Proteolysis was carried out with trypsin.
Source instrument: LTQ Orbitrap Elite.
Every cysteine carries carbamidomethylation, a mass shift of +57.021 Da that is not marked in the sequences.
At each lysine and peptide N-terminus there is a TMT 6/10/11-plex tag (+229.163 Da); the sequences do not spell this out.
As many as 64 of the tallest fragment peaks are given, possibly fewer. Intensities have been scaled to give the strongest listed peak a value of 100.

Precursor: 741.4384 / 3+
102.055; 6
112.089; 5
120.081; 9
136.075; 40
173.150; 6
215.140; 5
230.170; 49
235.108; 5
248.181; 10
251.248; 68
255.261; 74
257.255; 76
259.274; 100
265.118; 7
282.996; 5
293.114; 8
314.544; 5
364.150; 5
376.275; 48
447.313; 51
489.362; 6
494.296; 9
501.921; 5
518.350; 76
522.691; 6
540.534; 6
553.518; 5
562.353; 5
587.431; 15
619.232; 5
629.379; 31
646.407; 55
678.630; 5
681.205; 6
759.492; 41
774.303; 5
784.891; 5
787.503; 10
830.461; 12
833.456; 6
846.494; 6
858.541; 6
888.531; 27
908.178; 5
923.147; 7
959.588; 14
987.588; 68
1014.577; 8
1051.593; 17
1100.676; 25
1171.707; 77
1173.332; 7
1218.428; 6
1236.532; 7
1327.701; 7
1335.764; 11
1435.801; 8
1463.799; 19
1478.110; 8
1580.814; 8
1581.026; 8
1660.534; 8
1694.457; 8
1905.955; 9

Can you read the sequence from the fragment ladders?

The precursor ion at m/z 741.4384 carries charge 3+, so its neutral mass is 2221.293 Da.

With water plus a proton (19.018) as the starting point, the y ladder from the C-terminus reads:
y1 376.275: +357.257 = K(+229.16)
y2 447.313: +71.038 = A
y3 518.350: +71.037 = A
y4 646.407: +128.057 = Q
y5 759.492: +113.085 = L/I
y6 888.531: +129.039 = E
y7 1051.593: +163.062 = Y
y? 1435.801: +384.208 = a gap of unknown composition
The whole peptide (MH+) lies 786.50 above the last y ion, matching a gap of unknown composition

The b ladder begins at 1.007 (a proton) and is read from the N-terminus:
b1 587.431: +586.424 = K(+229.16) with the terminal +229.16
b3 787.503: +200.072 = a gap consistent with A + E
b4 858.541: +71.038 = A
b5 987.588: +129.047 = E
b6 1100.676: +113.088 = L/I
b7 1171.707: +71.031 = A
b9 1463.799: +292.092 = a gap consistent with E + Y

Together the steps give K{200.072}AELAYELQAAK, with each open stretch written as its mass. Read L as L or I.

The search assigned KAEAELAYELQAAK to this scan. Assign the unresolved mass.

AE accounts for the 200.072 gap (calc. 200.080).
Total: 2221.293 Da calculated, 2221.293 Da from the precursor.

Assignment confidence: 0.99
Peak identities: 102.055 is immonium E, 136.075 is immonium Y, 230.170 is cleaved tag, 235.108 is internal AY, 265.118 is internal YE-CO, 293.114 is internal YE, 364.150 is internal AYE, 376.275 is y1+, 447.313 is y2+, 494.296 is b5++, 518.350 is y3+, 587.431 is b1+, 629.379 is y4-NH3+, 646.407 is y4+, 759.492 is y5+, 787.503 is b3+, 858.541 is b4+, 888.531 is y6+, 959.588 is a5+, 987.588 is b5+, 1051.593 is y7+, 1100.676 is b6+, 1171.707 is b7+, 1435.801 is y11+, 1463.799 is b9+